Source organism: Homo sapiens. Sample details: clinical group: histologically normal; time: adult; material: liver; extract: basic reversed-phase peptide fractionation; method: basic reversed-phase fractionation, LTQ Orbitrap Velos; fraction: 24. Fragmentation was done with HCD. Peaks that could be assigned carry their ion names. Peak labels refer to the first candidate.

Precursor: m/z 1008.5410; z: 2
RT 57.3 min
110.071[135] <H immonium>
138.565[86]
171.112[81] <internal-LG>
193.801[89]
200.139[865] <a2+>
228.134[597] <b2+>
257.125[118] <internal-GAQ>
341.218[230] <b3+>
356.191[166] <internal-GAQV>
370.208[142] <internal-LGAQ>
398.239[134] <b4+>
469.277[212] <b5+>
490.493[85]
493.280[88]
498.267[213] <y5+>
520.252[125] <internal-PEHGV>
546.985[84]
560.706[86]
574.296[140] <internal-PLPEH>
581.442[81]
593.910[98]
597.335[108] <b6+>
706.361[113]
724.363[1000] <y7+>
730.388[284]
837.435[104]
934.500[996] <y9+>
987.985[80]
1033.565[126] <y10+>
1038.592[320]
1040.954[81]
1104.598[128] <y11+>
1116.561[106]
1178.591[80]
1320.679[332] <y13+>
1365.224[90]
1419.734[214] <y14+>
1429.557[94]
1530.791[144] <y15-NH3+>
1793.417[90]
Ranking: {"NILGAQVSEAVPLPEHGVSV": 0.99}
Mods: none
Calculated mass: 2015.0688 Da
Share of listed intensity explained: 74%
From protein: Methylmalonyl-CoA epimerase, mitochondrial (MCEE, Q96PE7)
Location: 67-86